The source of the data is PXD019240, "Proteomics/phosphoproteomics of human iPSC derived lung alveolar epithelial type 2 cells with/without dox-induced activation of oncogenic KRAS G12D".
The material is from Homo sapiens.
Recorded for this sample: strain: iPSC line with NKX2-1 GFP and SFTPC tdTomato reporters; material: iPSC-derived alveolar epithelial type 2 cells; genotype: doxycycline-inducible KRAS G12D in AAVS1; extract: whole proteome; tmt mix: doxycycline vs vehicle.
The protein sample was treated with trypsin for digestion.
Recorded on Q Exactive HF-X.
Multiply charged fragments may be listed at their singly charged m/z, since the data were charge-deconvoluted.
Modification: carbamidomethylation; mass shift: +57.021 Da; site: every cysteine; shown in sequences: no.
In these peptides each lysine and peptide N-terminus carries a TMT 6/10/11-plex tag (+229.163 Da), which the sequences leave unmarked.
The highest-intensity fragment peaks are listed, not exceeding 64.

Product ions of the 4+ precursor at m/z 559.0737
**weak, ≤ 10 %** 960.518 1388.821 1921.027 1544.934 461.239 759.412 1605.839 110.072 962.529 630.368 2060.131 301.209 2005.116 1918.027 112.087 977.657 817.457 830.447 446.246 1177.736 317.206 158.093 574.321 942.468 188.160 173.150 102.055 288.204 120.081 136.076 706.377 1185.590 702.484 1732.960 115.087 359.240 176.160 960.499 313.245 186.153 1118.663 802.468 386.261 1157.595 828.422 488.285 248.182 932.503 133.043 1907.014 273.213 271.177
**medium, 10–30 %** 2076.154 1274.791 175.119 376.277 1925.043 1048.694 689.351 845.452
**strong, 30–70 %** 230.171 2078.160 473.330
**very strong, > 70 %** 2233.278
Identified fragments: 2233.278: precursor, 230.171: tag ion, 473.330: y(2), 1274.791: y(7), 376.277: y(1), 1048.694: y(5), 689.351: b(4), 845.452: b(5), 1544.934: y(9), 461.239: b(2), 301.209: b(1), 112.087: Imm-R-NH3, 977.657: y(4), 817.457: a(5), 1177.736: y(6), 574.321: b(3), 942.468: b(6)-NH3, 102.055: Imm-E, 120.081: Imm-F, 1185.590: b(8), 802.468: internal PEAFK, 1157.595: a(8), 828.422: b(5)-NH3, 133.043: Imm-C(cam), 273.213: a(1)
Peptide matches:
  ACLDRNPEAFKPK (99%)
Theoretical neutral mass: 2232.2657 Da
Precursor mass error: -0.0 ppm
Share of listed intensity explained: 56%
Bonds covered: 11 of 12